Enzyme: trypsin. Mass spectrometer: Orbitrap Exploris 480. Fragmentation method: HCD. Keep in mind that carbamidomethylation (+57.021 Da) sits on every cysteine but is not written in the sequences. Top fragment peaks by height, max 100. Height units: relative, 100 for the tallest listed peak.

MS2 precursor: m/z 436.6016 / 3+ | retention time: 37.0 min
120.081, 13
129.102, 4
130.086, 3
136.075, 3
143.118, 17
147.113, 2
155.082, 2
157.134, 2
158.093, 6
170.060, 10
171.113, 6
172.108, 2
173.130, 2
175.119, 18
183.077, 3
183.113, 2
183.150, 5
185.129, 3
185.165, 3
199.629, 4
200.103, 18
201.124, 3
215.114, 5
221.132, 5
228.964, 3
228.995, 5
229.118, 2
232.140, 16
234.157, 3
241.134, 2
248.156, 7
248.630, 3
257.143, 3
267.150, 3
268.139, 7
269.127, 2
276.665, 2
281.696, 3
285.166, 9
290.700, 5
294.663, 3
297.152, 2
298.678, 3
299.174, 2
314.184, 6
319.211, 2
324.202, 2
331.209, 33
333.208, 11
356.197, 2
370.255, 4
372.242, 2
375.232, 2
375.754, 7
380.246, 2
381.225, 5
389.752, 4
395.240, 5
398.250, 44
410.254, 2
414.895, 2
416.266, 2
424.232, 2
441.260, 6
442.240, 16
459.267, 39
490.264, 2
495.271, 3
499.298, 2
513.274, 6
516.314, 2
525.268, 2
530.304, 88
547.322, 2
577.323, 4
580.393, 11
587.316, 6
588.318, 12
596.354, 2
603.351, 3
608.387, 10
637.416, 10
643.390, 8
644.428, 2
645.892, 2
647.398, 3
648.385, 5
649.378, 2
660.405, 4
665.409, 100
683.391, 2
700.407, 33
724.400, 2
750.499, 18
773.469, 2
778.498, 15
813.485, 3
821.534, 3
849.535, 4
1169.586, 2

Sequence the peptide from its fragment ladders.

Precursor neutral mass is 1306.783 Da (m/z 436.6016, charge state 3+).

y fragments, read from the C-terminus, starting with one water and one proton (19.018):
y1 175.119: +156.101 = R
y2 232.140: +57.021 = G
y3 331.209: +99.069 = V
y4 459.267: +128.058 = Q
y5 530.304: +71.037 = A
y6 643.390: +113.086 = L/I
y7 700.407: +57.017 = G
From the final y ion to the full peptide (MH+): 607.38 = a gap, left open

b ladder, read from the N-terminal end, beginning with a proton (1.007):
b2 285.166: +284.159 = tentatively Q + R, order unknown
b3 398.250: +113.084 = L/I
b5 608.387: +210.137 = tentatively L/I + P, order unknown
b6 665.409: +57.022 = G
b7 778.498: +113.089 = L/I
b8 849.535: +71.037 = A

Combined: <284.159>L<210.137>GLAQVGR. These steps give only the mass of each gap. I and L are not distinguished.

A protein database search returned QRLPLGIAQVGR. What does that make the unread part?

QR weighs 284.160, for the gap of 284.159.
PL weighs 210.137, for the gap of 210.137.
Whole peptide: calculated 1306.783 Da, measured 1306.783.

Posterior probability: 99%
Fragment annotation: int LG-CO 143.118, int IA-CO 157.134, y1-NH3 158.093, int LG 171.113, int AQ-CO 172.108, y1 175.119, int IA 185.129, b3(2+) 199.629, int AQ 200.103, y2-NH3 215.114, y2 232.140, b4(2+) 248.156, y5-NH3(2+) 257.143, b2-NH3 268.139, b2 285.166, int AQV 299.174, y3-NH3 314.184, b6-H2O(2+) 324.202, y3 331.209, b6(2+) 333.208, a3 370.255, b3-NH3 381.225, b7(2+) 389.752, b3 398.250, b8-H2O(2+) 416.266, y4-H2O 441.260, y4-NH3 442.240, y4 459.267, y5-NH3 513.274, y5 530.304, a5 580.393, b5 608.387, a6 637.416, y6 643.390, b6-H2O 647.398, b6-NH3 648.385, b6 665.409, y7 700.407, a7 750.499, b7 778.498, a8 821.534, b8 849.535